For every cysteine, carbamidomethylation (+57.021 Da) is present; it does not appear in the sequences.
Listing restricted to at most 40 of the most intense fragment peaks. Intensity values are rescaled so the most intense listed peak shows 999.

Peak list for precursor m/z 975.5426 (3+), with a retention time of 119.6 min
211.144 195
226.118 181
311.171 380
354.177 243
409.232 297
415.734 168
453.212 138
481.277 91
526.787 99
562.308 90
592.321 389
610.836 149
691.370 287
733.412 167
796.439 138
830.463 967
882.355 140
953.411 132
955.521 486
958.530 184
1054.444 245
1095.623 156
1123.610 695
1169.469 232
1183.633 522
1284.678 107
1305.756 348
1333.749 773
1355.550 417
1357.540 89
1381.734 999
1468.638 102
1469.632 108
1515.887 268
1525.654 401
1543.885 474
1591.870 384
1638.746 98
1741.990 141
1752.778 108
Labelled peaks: {"409.232": "y3", "733.412": "y7", "830.463": "y8", "415.734": "y8 2+", "958.530": "y9", "1183.633": "y11", "592.321": "y11 2+", "1284.678": "y12", "1381.734": "y13", "691.370": "y13 2+", "1591.870": "y15", "796.439": "y15 2+", "955.521": "b9", "526.787": "b10 2+", "1123.610": "b11", "562.308": "b11 2+", "610.836": "b12 2+", "1333.749": "b13", "1543.885": "b15", "1741.990": "b17", "1095.623": "a11", "1305.756": "a13", "1515.887": "a15", "211.144": "int. PL", "226.118": "int. PQ", "354.177": "int. PQQ"}
Match: RLLEGSLGEPAPLPLPTPQQPPAGVPHR
Probability correct: 0.90
Modified residues: none | Precursor mass error: +0.9 ppm | Backbone bonds with an ion: 12 of 27 | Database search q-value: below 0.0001 | Protein match: Protein bassoon (Bsn, O88737) | Residues: 518-545 | Stretches of unproven order: R1-E9, P14-L15, P18-Q19, P22-V25, P26-R28

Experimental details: Species sampled: Mus musculus. Conditions of this sample: genotype: wild type. The protease used was trypsin. Instrument and fragmentation method: Q Exactive Plus, HCD.